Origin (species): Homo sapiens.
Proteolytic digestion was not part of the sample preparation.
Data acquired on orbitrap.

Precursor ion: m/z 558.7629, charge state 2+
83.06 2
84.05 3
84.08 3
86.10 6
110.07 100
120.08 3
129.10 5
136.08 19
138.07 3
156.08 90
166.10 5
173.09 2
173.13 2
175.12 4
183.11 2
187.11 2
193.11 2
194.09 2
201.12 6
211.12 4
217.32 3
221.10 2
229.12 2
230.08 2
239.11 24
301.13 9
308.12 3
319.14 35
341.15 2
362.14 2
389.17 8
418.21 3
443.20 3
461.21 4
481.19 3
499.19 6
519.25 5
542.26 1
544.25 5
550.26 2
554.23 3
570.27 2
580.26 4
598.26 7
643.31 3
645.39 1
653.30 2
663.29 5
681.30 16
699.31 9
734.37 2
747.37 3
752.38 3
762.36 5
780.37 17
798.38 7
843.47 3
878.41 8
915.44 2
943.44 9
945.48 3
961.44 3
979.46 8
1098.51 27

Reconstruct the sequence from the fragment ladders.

The precursor's neutral mass is 1115.511 Da, given m/z 558.7629 and charge 2+.

y ladder from the C-terminus, baseline water + proton = 19.018:
y1 156.08: +137.06 = H
y2 319.14: +163.06 = Y
y3 418.21: +99.07 = V
y4 519.25: +101.04 = T
y6 747.37: +228.12 = possibly D + L/I, or E + V (order not shown)
y7 878.41: +131.04 = M
y8 979.46: +101.05 = T
From the last y ion to the whole peptide (MH+): 137.06 = H

We read the b series from the N-terminus, starting from a proton (1.007):
b2 239.11: +238.10 = possibly H + T (order not shown)
b4 499.19: +260.08 = possibly E + M (order not shown)
b5 598.26: +99.07 = V
b6 699.31: +101.05 = T
b7 798.38: +99.07 = V
b8 961.44: +163.06 = Y
What remains between the final b ion and the whole peptide (MH+, less water)? 137.07 = H

b 499.19 plus y 747.37 differs from the neutral mass plus two protons by 129.03 = E

Match: HTMEVTVYH, calculated mass 1115.507 Da.

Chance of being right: 99%
Assignments: 156.08 = y1, 319.14 = y2, 418.21 = y3, 519.25 = y4, 747.37 = y6, 878.41 = y7, 979.46 = y8, 239.11 = b2, 499.19 = b4, 598.26 = b5, 699.31 = b6, 798.38 = b7, 961.44 = b8, 138.07 = y1-H2O, 301.13 = y2-H2O, 221.10 = b2-H2O, 481.19 = b4-H2O, 580.26 = b5-H2O, 681.30 = b6-H2O, 341.15 = b6-H2O²⁺, 780.37 = b7-H2O, 943.44 = b8-H2O, 211.12 = a2, 570.27 = a5, 173.13 = internal-VT-CO, 183.11 = internal-VT-H2O, 201.12 = internal-VT, 229.12 = internal-EV, 362.14 = internal-TME, 461.21 = internal-TMEV, 84.05 = imm(E-H2O), 110.07 = imm(H), 136.08 = imm(Y)